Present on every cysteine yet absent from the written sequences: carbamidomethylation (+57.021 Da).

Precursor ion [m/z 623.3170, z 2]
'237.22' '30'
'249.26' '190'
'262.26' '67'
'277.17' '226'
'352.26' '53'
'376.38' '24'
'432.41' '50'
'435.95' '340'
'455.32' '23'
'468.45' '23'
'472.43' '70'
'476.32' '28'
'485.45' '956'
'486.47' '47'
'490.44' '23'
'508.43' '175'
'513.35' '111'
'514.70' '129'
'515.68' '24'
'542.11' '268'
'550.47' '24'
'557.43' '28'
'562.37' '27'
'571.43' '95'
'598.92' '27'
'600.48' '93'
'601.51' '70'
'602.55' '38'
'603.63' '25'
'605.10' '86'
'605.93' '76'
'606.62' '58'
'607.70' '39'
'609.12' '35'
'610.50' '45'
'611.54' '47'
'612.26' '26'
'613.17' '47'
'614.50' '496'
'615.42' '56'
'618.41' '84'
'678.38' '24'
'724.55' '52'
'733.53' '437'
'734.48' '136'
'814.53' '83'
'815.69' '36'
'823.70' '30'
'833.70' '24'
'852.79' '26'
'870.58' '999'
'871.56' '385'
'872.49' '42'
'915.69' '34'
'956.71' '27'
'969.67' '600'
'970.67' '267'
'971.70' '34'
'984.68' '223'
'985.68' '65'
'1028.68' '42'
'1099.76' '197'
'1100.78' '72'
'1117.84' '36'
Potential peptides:
1) YLVHDWGIDK	confident
PTMs: none
Chemical formula: C59H84N14O16
Monoisotopic mass: 1244.6190 Da
Precursor mass error: +0.4 ppm
Bond coverage: 8 of 9
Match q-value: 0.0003
Observed mass: 1244.619 Da
Peak annotations: 870.58 y7 | 485.45 y8^2 or a4 | 969.67 y8 | 614.50 prec-18^2 | 733.53 y6 | 435.95 y7^2 | 542.11 y9^2 | 970.67 y8 13C | 277.17 b2 | 984.68 b8 | 1099.76 b9 | 249.26 a2 | 734.48 y6 13C | 513.35 b4 | 600.48 y5-18 or a5 | 618.41 y5 | 814.53 b6 | 1100.78 b9 13C | 262.26 y2 | 985.68 b8 13C | 432.41 y4 | 610.50 b5-18 | 815.69 b6 13C | 376.38 b3

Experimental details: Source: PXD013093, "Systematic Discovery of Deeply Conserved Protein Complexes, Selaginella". This sample is of Selaginella moellendorffii origin. The sample: run type: fraction series; material: green tissue; extract: native protein extract, size exclusion chromatography; fraction: SEC fraction 30. Protease for the digest: trypsin. Acquisition was done on Orbitrap Fusion Lumos. MS2 resolution: low (0.5 m/z tolerance).